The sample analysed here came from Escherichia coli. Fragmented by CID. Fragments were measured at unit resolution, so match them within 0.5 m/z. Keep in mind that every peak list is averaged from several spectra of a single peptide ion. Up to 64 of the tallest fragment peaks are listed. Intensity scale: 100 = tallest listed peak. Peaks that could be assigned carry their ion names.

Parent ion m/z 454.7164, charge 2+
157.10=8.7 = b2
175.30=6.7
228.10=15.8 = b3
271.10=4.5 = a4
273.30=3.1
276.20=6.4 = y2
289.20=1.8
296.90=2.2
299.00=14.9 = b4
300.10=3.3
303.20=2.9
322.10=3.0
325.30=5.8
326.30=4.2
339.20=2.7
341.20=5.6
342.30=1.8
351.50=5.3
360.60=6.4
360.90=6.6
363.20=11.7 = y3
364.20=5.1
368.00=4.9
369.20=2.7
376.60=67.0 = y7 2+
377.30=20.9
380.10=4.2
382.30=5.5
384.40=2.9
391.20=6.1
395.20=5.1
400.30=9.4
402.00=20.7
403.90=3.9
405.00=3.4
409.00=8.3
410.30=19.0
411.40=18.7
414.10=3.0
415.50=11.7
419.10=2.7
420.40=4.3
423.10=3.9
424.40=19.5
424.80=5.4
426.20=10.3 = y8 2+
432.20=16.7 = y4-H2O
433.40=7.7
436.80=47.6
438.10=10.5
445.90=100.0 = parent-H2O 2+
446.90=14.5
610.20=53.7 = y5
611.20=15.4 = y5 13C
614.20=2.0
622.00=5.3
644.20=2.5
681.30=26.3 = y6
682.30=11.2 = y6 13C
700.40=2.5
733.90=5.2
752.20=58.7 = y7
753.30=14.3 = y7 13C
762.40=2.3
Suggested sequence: GVAAC(cam)SSTR [secure, 99%]
Mods: carbamidomethylation on C5
Molecular formula: C34H61N13O14S
Theoretical neutral mass: 907.4182 Da
Share of listed intensity explained: 55%
Cleavages seen: 6 of 8
Source protein: Purine nucleoside phosphorylase YfiH (yfiH, P33644)
Location: 14-22
Species: Escherichia coli
Order not shown by the fragments: C5-S6, T8-R9